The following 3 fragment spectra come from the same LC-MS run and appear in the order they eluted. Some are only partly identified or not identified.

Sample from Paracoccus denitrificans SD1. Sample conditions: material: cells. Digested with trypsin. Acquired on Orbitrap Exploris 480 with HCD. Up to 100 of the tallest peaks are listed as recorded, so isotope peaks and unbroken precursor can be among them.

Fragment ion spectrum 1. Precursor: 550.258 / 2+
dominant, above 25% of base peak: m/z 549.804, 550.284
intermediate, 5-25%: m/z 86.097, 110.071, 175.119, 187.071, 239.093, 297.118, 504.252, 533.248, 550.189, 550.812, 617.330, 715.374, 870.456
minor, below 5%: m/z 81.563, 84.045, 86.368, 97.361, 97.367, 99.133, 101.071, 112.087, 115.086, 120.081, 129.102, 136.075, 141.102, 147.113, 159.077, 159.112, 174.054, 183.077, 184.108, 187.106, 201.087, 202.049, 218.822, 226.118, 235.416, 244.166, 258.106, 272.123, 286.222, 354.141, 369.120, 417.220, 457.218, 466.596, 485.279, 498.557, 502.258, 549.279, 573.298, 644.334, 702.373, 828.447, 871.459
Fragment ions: immonium L/I = 86.097, y1 = 175.119, y5 = 504.252, y6 = 617.330, b3 = 297.118, b4 = 354.141, y4 = 417.220, a1 = 84.045, immonium Q = 101.071, immonium R-NH3 = 112.087, internal AGE = 258.106
Likeliest peptide: [Gln->pyro-Glu]-QNAGELSGGQR (confidence 0.75)
Probable second peptide in the scan: EAALAAASGGGPK [z=2] - y1 = 147.113, b2 = 201.087, y2 = 244.166, b3 = 272.123, y6 = 502.258, y7 = 573.298, y8 = 644.334, y9 = 715.374

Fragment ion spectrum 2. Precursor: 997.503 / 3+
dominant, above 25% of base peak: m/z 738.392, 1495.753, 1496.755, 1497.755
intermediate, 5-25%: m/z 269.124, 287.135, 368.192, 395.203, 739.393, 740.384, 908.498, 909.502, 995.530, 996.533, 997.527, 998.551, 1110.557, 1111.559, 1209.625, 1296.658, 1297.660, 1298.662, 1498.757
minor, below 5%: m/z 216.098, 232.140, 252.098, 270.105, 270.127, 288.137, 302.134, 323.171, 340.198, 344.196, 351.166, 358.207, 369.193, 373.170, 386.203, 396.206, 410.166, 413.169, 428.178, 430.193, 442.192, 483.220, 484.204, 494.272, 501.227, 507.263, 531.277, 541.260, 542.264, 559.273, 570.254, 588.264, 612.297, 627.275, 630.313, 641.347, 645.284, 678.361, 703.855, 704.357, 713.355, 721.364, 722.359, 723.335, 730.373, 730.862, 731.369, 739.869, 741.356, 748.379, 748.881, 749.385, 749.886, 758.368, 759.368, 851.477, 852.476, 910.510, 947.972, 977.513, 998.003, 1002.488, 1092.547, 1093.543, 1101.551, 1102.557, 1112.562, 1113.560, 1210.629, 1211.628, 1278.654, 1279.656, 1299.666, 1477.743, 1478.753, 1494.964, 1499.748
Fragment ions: none made
Likeliest peptide: none found

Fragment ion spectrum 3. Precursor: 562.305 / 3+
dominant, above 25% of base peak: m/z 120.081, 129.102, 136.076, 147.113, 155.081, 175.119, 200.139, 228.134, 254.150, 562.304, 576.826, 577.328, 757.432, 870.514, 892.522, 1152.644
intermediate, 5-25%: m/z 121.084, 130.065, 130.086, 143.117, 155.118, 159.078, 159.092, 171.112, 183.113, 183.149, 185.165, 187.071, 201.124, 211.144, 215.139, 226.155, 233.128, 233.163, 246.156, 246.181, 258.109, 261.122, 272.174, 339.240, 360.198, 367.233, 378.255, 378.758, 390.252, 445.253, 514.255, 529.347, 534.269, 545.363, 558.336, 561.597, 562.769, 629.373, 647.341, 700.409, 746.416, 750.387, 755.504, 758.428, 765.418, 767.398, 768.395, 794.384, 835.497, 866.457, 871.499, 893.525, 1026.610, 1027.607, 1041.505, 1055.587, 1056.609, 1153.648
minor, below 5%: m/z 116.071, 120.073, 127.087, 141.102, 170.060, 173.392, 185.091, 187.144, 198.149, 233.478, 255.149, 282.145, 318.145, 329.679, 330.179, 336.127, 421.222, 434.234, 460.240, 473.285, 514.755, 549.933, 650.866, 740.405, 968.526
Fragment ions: immonium F = 120.081, precursor³⁺ = 562.304, a2 = 200.139, y10²⁺ = 576.826, y10²⁺ isotope = 577.328, y1-H2O = 129.102, y8 = 892.522, immonium Y = 136.076, y1 = 147.113, b2 = 228.134, y10 = 1152.644, y2 = 246.181, y10 isotope = 1153.648, y1-NH3 = 130.086, y9 = 1055.587, immonium F isotope = 121.084, y8 isotope = 893.525, y7 = 835.497, internal PYG = 318.145
Likeliest peptide: NLTGFPYGPEHLIVK (confidence 0.95)
Formula: C80H121N19O21